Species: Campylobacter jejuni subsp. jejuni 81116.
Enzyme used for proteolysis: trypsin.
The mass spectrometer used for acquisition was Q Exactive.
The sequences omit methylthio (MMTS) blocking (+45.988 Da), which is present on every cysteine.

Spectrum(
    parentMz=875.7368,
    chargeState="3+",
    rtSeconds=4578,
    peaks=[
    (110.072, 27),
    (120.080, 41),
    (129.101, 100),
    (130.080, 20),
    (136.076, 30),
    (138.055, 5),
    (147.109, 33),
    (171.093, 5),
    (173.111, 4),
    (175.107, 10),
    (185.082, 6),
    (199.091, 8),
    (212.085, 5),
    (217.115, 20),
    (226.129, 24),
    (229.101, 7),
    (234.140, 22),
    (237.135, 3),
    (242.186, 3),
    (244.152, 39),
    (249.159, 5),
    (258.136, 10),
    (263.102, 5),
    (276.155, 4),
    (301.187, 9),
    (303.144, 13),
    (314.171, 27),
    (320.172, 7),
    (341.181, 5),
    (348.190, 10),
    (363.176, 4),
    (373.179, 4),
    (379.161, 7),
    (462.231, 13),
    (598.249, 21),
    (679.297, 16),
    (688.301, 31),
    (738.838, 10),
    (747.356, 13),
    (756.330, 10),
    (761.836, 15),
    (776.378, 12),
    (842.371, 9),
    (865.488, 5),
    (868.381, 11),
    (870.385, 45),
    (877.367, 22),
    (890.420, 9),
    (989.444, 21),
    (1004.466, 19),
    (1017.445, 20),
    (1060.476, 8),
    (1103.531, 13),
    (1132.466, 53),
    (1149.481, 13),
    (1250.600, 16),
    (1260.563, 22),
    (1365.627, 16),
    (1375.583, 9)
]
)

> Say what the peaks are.
imm F 120.080
y1-H2O+ 129.101
imm Y 136.076
y2-NH3+ 217.115
y2+ 234.140
b2-NH3+ 303.144
b2+ 320.172
y3+ 348.190
y4+ 462.231
b11-NH3++ 679.297
y13++ 747.356
b6+ 756.330
y7+ 776.378
b14++ 868.381
b7+ 870.385
y8+ 890.420
a8+ 989.444
b8+ 1017.445
b9+ 1132.466
b10+ 1260.563
y12+ 1365.627

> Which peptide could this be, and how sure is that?
- YRYDTGNFDKNFVDNSNLNNSK (prob. 99%)